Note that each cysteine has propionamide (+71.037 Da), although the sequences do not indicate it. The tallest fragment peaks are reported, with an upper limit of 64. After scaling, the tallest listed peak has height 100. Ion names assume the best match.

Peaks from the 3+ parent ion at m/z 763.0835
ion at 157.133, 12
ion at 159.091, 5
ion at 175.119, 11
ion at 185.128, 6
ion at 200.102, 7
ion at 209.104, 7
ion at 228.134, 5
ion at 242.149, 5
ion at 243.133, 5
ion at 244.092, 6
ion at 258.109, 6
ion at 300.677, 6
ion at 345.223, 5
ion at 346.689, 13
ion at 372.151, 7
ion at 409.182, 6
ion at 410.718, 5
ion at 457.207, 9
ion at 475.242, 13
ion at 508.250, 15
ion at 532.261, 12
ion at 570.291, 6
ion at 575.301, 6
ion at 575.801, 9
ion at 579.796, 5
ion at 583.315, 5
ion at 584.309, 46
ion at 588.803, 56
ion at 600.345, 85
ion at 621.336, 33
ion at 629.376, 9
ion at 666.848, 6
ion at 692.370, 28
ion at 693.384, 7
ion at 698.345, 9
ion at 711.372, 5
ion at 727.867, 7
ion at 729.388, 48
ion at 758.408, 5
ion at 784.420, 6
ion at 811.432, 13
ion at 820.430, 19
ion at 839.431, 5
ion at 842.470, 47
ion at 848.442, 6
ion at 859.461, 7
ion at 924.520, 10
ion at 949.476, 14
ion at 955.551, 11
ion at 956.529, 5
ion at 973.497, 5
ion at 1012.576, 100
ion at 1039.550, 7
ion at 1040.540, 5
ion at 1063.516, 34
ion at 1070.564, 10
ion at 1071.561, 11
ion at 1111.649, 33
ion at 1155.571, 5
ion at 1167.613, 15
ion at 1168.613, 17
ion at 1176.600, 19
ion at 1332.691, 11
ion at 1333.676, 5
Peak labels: y1+ +R = 175.12; y5+ = 600.35; y5++ = 300.68; y6+ +E = 729.39; y7+ +L = 842.47; y8+ +L = 955.55; y9+ +G = 1012.58; y10+ +V = 1111.65; b2+ +HA = 209.10; b4+ +AE = 409.18; b5+ +V = 508.25; b6+ +L = 621.34; b7+ +A = 692.37; b7++ = 346.69; b8+ +Q = 820.43; b8++ = 410.72; b9+ +E = 949.48; b9++ = 475.24; b10+ +N = 1063.52; b10++ = 532.26; b11+ +L = 1176.60; b11++ = 588.80; b13+ +VG = 1332.69; b13++ = 666.85; y5-NH3+ = 583.32; y6-H2O+ = 711.37; b11-H2O++ = 579.80; int AQ = 200.10; int NL = 228.13; int LE = 243.13; int EN = 244.09; int QE = 258.11; int QEN = 372.15
Match: HAAEVLAQENLVGLLEPINTR - 99%
Precursor error: -2.0 ppm; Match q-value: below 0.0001; Measured neutral mass: 2286.229 Da
Probably co-isolated: AIPPFDIQIIDDKGNIQPPNTEGNIGIR/4 at m/z 762.15, with b2+ = 185.13; y3+ = 345.22; y6+ = 629.38; y8+ = 859.46; y10+ = 1070.56; y11+ = 1167.61

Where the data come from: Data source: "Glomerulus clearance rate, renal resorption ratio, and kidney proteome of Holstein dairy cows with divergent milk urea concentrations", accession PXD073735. Organism of origin: Bos taurus. Experimental condition: strain: German Holstein; material: kidney cortex and medulla; medium: total mixed ration, 15% crude protein. Protease: trypsin. Measured on Q Exactive HF.